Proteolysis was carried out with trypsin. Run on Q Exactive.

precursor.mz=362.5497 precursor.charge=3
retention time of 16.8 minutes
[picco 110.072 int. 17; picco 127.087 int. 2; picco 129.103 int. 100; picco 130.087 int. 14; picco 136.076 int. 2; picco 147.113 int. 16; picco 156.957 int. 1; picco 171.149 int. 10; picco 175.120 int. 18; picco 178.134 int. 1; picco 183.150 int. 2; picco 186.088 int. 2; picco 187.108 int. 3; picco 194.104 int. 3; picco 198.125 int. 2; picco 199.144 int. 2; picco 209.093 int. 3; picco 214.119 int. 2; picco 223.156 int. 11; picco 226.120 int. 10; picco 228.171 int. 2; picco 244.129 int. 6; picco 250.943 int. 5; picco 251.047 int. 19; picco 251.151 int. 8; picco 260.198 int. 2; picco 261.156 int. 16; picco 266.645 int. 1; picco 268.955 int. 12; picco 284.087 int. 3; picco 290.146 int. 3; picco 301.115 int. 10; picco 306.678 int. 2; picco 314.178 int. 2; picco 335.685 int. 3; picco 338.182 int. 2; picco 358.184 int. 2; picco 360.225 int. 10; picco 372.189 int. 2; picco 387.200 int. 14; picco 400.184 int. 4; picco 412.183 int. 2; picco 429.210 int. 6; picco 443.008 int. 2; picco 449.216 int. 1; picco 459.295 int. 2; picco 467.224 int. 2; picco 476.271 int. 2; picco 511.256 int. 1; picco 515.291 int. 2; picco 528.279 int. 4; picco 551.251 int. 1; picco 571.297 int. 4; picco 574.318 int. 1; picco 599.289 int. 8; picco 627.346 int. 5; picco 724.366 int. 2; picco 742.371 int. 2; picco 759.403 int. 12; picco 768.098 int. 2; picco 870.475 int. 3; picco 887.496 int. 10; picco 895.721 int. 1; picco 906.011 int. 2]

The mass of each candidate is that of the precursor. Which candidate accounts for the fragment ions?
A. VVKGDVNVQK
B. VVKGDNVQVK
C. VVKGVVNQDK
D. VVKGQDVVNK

The peptide is VVKGQDVVNK (D). Matching the b and y ions to the spectrum gives 4 for A, 4 for B, 4 for C and 10 for D.

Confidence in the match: 99%
Interpreted peaks: 147.113 -> y1, 261.156 -> y2, 360.225 -> y3, 459.295 -> y4, 574.318 -> y5, 759.403 -> y7, 887.496 -> y8, 199.144 -> b2, 627.346 -> b6, 314.178 -> b6 2+, 129.103 -> y1-H2O, 130.087 -> y1-NH3, 244.129 -> y2-NH3, 742.371 -> y7-NH3, 870.475 -> y8-NH3, 171.149 -> a2, 301.115 -> int. GQD, 400.184 -> int. GQDV, 429.210 -> int. KGQD